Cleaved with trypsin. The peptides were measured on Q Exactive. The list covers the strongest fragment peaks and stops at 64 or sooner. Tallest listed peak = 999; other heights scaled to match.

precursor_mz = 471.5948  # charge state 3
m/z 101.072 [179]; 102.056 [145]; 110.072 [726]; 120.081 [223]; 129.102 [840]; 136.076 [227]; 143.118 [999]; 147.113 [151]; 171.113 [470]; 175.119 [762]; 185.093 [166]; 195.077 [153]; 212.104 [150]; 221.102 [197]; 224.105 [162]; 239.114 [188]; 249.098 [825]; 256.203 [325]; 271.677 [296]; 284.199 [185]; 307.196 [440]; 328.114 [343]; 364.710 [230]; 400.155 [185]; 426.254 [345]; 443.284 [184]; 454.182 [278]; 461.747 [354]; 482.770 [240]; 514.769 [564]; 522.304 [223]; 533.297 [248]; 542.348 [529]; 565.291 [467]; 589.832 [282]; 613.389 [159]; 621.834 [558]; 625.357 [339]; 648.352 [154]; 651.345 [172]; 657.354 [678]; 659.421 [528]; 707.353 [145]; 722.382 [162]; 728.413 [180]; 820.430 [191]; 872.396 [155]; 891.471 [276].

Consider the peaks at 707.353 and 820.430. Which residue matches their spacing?
Subtraction gives 113.077, which matches the residue mass of leucine or isoleucine (L/I) (113.084).

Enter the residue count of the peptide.
Peptide length = 12 residues.

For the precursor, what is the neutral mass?
Applying (m/z − 1.00728) × 3 yields 1411.763 Da.

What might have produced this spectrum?
VALTHALEQM(+15.99)KR
Assignment confidence: firm
Lower-ranked matches: nothing close

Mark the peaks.
143.118 [a2] | 175.119 [y1] | 110.072 [H immonium] | 657.354 [y11++] | 514.769 [y8++] | 621.834 [y10++] | 171.113 [b2] | 565.291 [y9++] | 625.357 [y11-CH4SO++] | 256.203 [a3] | 589.832 [y10-CH4SO++] | 891.471 [y7] | 533.297 [y9-CH4SO++] | 482.770 [y8-CH4SO++] | 522.304 [b5] | 221.102 [TH-H2O internal] | 820.430 [y6] | 239.114 [TH internal] | 284.199 [b3] | 101.072 [Q immonium] | 648.352 [y11-H2O++] | 102.056 [E immonium] | 707.353 [y5]

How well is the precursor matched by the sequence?
The theoretical m/z is 471.5941, which gives an error of +1.4 ppm.

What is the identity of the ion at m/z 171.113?
m/z 171.113: b2, the first 2 residues (VA), charge 1+.

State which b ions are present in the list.
b2, b3 and b5.

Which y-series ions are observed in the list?
y1, y5, y6, y7, y8, y9, y10 and y11.